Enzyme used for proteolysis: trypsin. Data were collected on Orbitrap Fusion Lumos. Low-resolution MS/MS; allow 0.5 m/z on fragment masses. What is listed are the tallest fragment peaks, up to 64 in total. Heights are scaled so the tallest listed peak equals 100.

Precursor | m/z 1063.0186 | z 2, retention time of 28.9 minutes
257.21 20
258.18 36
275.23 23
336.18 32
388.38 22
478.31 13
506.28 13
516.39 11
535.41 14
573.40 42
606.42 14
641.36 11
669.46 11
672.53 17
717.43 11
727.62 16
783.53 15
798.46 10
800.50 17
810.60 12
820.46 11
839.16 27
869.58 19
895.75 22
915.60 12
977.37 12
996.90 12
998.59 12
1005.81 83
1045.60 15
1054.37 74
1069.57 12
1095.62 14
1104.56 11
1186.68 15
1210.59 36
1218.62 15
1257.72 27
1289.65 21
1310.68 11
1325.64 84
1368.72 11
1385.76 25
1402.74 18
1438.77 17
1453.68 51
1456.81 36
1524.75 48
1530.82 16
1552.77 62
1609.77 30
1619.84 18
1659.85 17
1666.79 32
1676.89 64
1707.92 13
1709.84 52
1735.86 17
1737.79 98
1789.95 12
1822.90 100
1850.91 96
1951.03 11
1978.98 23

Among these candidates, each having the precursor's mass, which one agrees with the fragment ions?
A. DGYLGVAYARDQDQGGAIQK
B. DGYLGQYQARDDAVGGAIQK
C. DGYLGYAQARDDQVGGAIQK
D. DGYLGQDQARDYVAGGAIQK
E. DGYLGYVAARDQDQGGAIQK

C, which is DGYLGYAQARDDQVGGAIQK. Count the b and y ions that match: 21 for A, 25 for B, 34 for C, 22 for D and 23 for E.

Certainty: firm, 99%
Annotated peaks:
1737.79,b17
1850.91,b18
1325.64,b12
1005.81,y19^2
1054.37,precursor-18^2
1676.89,y16
1552.77,b14
1453.68,b13
573.40,y6
1456.81,y14
258.18,y2-17
1210.59,b11
1666.79,b16
336.18,b3
1609.77,b15
1257.72,y12
839.16,y16^2
1385.76,y13
1978.98,b19
275.23,y2
895.75,y17^2
388.38,y3
257.21,y2-18
869.58,b17^2
1619.84,y15
800.50,y8
1438.77,y14-18
672.53,y7
1659.85,y16-17
727.62,b13^2
783.53,y8-17
1186.68,y11
1095.62,b10
506.28,b5
478.31,a5
977.37,y18^2
810.60,y15^2
915.60,y9
1789.95,y17
516.39,y5
669.46,b6
641.36,a6
1368.72,y13-17
1951.03,a19